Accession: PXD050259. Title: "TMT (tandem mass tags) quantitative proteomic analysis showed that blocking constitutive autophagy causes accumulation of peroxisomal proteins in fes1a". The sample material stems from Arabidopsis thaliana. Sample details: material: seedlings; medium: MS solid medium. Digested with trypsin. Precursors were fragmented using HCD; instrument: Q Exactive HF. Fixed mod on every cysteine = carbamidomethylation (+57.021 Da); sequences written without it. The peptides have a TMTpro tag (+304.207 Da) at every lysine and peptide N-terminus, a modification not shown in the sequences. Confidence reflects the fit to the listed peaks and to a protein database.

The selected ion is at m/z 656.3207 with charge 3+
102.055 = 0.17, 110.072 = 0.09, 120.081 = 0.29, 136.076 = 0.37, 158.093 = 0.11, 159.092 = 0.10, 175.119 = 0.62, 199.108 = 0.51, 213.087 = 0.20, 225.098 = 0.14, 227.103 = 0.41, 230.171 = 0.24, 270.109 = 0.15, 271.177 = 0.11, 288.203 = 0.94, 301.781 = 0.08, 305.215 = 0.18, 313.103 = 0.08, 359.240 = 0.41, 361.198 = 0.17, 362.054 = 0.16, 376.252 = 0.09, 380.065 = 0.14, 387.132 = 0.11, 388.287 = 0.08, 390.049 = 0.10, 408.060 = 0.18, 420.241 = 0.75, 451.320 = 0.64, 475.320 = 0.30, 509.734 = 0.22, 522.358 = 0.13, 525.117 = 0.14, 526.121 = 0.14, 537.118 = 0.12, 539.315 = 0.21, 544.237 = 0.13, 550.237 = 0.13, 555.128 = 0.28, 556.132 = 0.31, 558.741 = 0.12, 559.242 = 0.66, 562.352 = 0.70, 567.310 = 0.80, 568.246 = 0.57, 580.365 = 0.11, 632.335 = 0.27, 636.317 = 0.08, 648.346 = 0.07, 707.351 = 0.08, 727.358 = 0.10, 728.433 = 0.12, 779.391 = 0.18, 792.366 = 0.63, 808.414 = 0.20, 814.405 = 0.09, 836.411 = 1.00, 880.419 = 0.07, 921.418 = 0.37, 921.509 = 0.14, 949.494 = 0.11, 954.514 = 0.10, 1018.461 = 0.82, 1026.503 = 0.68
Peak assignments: 836.411 is b5+ | 288.203 is y2+ | 1018.461 is y9+ | 567.310 is b2+ | 420.241 is b1+ | 792.366 is y7+ | 175.119 is y1+ | 199.108 is int PE-CO | 359.240 is y3+ | 227.103 is int PE | 921.418 is y8+ | 120.081 is F immonium | 632.335 is y6+ | 509.734 is y9++ | 539.315 is a2+ | 808.414 is a5+ | 213.087 is int PN(deam) | 779.391 is b4+ | 305.215 is cleaved tag | 102.055 is E immonium | 270.109 is int PN(deam)G | 949.494 is b6+ | 158.093 is y1-NH3+ | 387.132 is int PEC | 271.177 is y2-NH3+
Putative peptide: DFPN(deam)GIPECGTDALR
Confidence: 0.98
Other candidates: none in contention
Mods: deamidation on N4; Chemical formula: C78[13C]7H132N20[15N]2O29S; Bond coverage: 11 of 14; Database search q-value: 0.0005; Precursor neutral mass: 1965.940 Da; Order not shown by the fragments: P3-N4, G10-D12